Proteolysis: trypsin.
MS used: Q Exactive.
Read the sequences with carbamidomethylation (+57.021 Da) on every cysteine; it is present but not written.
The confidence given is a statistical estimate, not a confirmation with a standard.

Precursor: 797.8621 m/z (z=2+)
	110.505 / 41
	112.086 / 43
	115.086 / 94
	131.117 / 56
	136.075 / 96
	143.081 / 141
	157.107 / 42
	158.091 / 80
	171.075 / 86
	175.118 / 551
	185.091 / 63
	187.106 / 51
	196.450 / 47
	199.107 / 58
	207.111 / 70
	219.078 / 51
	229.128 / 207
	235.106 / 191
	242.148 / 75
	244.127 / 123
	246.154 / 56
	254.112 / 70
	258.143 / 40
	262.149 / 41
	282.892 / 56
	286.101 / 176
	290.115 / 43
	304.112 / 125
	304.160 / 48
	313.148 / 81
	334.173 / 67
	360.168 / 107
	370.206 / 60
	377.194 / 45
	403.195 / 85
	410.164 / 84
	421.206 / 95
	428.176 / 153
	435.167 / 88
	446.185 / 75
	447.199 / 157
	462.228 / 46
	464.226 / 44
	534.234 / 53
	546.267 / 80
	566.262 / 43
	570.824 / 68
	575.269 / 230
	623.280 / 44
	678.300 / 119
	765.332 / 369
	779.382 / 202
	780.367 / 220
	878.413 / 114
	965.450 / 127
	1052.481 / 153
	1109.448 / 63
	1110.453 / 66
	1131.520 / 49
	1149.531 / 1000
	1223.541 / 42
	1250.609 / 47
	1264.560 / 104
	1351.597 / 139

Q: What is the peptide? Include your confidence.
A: AATSDPSSLSSEEASR 0.99

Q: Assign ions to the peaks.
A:
ion	m/z
R-NH3 immonium	112.086
a2	115.086
b2	143.081
y1-H2O	157.107
y1-NH3	158.091
y1	175.118
int PS	185.091
b3	244.127
y2	262.149
int TSD-H2O	286.101
int TSD	304.112
b4-H2O	313.148
b5-H2O	428.176
b5	446.185
y4	462.228
y11-H2O++	566.262
y11++	575.269
y6	678.300
y7	765.332
y8	878.413
y9	965.450
y10	1052.481
y11-H2O	1131.520
y11	1149.531
y12	1264.560
y13	1351.597

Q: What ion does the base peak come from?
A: m/z 1149.531, ion y11, the last 11 residues (PSSLSSEEASR), charge 1+.